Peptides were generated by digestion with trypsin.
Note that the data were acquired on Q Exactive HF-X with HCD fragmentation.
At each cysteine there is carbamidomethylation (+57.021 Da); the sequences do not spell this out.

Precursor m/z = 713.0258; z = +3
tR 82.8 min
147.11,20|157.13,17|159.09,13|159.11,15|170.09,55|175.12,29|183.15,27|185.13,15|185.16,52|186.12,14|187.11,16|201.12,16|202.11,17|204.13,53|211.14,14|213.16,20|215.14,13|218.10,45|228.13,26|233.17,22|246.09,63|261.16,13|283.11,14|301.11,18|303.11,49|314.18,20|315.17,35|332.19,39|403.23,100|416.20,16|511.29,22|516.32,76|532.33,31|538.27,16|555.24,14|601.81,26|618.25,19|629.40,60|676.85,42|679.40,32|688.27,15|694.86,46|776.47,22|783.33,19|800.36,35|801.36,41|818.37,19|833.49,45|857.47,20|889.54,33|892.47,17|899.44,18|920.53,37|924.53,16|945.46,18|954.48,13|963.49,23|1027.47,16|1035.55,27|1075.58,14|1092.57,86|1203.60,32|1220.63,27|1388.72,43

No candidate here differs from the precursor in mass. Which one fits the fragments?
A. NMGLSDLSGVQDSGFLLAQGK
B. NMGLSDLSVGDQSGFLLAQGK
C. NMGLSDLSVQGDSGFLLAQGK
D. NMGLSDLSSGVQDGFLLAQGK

NMGLSDLSVQGDSGFLLAQGK, listed as C. Tally of matched b and y ions: 15 for A, 15 for B, 17 for C and 13 for D.

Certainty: 99%
Fragment assignments: 403.23: y4; 1092.57: y11; 516.32: y5; 246.09: b2; 629.40: y6; 204.13: y2; 303.11: b3; 694.86: y14-H2O²⁺; 218.10: a2; 833.49: y8; 1388.72: y14-H2O; 801.36: b8-NH3; 332.19: y3; 920.53: y9; 800.36: b8-H2O; 315.17: y3-NH3; 1203.60: y12-NH3; 1220.63: y12; 1035.55: y10; 228.13: VQ internal; 601.81: y12-H2O²⁺; 233.17: FL-CO internal; 776.47: y7; 314.18: y3-H2O; 147.11: y1; 818.37: b8; 618.25: b6; 899.44: b9-H2O; 301.11: QGD internal; 157.13: LA-CO internal; 201.12: LS internal; 187.11: y2-NH3; 416.20: b4; 538.27: y11-NH3²⁺; 185.13: LA internal; 186.12: y2-H2O; 261.16: FL internal